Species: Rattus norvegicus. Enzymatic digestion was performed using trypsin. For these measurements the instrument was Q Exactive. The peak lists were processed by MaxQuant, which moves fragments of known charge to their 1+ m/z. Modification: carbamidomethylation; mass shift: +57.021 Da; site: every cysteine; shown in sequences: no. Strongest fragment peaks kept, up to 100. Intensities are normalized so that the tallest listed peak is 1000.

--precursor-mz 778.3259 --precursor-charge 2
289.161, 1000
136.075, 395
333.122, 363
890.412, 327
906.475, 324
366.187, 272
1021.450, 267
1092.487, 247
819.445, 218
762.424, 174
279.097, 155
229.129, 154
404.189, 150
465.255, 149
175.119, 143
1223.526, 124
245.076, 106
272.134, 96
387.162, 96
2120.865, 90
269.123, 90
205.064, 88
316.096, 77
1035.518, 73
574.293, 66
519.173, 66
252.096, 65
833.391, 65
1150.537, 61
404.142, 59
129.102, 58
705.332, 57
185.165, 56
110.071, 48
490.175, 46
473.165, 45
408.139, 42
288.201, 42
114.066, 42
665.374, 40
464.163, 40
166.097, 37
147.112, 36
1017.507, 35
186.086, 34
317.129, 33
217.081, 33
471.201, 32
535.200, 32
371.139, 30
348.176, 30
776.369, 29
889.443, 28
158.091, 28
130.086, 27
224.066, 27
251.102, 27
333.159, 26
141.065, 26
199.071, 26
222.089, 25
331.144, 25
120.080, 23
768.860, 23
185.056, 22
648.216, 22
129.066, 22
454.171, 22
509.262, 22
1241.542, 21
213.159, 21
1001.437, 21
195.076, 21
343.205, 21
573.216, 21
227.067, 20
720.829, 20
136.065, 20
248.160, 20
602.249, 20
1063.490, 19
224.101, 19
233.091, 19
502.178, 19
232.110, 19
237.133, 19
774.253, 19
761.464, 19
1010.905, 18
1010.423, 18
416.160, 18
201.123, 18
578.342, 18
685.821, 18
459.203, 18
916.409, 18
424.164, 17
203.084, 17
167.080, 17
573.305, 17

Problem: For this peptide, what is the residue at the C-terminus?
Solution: Arginine (R).

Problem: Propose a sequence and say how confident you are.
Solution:
1. M(+15.99)GQMAMGGAMGIN(+0.98)NR (98%)

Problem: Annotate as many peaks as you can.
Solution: 289.16 (y2), 333.12 (b3), 890.41 (y9), 1021.45 (y10), 1092.49 (y11), 404.19 (y3), 175.12 (y1), 1223.53 (y12), 272.13 (y2-NH3), 387.16 (y3-NH3), 269.12 (b3-CH4SO), 205.06 (b2), 316.10 (b3-NH3), 574.29 (y5), 833.39 (y8), 705.33 (y6), 464.16 (b4), 186.09 (int. GQ), 317.13 (int. GQM), 471.20 (b5-CH4SO), 535.20 (b5), 776.37 (y7), 158.09 (y1-NH3), 141.07 (b2-CH4SO), 331.14 (int. QMA), 129.07 (int. GA), 203.08 (int. MA)

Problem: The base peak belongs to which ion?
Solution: mz=289.161; ion=y2; description=the last 2 residues (NR), charge 1+